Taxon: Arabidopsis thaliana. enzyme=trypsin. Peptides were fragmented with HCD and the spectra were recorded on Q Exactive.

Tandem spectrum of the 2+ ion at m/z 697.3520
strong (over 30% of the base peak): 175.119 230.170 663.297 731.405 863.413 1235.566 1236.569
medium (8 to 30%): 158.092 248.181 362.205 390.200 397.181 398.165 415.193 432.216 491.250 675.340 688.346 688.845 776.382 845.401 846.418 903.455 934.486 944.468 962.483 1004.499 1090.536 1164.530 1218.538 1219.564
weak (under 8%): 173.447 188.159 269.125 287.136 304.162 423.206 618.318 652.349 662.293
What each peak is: 175.119: y1 | 304.162: y2 | 432.216: y3 | 618.318: y5 | 731.405: y6 | 903.455: y8 | 1004.499: y9 | 390.200: b1 | 491.250: b2 | 663.297: b4 | 776.382: b5 | 863.413: b6 | 962.483: b7 | 1090.536: b8 | 158.092: y1-NH3 | 287.136: y2-NH3 | 415.193: y3-NH3 | 845.401: b6-H2O | 944.468: b7-H2O | 362.205: a1 | 934.486: a7 | 688.346: precursor-H2O 2+ | 688.845: precursor-NH3 2+ | 230.170: tag ion
Call: [TMT6plex]-C[Carbamidomethyl]TGDLSVQER
Assignment confidence: almost certain, 99%
Elemental formula: C53[13C]4H97N16[15N]O21S | Explained intensity: 68% | Backbone bonds with an ion: 8 of 9 | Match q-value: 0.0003 | Measured neutral mass: 1392.689 Da | Residues the ladder does not order: G3-D4